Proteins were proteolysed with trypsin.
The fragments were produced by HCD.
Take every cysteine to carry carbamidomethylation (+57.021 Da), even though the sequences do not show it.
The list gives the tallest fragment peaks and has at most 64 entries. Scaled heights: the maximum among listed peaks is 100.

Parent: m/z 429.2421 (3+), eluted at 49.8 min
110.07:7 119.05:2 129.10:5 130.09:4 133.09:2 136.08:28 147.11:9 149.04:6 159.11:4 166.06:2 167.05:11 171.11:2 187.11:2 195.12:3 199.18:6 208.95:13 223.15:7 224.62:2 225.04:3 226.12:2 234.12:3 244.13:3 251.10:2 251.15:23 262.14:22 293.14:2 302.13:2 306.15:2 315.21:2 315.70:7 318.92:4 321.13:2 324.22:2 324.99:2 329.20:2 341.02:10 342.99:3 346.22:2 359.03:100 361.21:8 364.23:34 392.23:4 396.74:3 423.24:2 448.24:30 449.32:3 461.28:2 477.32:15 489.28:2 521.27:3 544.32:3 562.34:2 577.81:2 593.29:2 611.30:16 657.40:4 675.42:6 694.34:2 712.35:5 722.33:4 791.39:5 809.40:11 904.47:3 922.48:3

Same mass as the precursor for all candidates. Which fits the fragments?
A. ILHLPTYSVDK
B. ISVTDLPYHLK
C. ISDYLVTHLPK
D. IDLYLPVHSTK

Option A: ILHLPTYSVDK. b and y ions that find a matching peak: 13 for A, 1 for B, 1 for C and 1 for D.

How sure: strong
Other contenders: IHLLPTYSVDK [very weak]
Peak identities (first sequence):
- imm. H, 110.07
- y1-H2O, 129.10
- y1-NH3, 130.09
- imm. Y, 136.08
- y1, 147.11
- internal SV-CO, 159.11
- internal SV, 187.11
- a2, 199.18
- internal LH-CO, 223.15
- y4 2+, 224.62
- y2-H2O, 244.13
- internal YS, 251.10
- internal LH, 251.15
- y2, 262.14
- internal SVD, 302.13
- y5 2+, 306.15
- b6-H2O 2+, 329.20
- b3-H2O, 346.22
- y3, 361.21
- b3, 364.23
- parent-H2O 3+, 423.24
- y4, 448.24
- a4, 449.32
- internal LHLP, 461.28
- b4, 477.32
- y9-H2O 2+, 521.27
- y10-H2O 2+, 577.81
- y5-H2O, 593.29
- y5, 611.30
- b6-H2O, 657.40
- b6, 675.42
- y6-H2O, 694.34
- y6, 712.35
- y7-H2O, 791.39
- y7, 809.40
- y8-H2O, 904.47
- y8, 922.48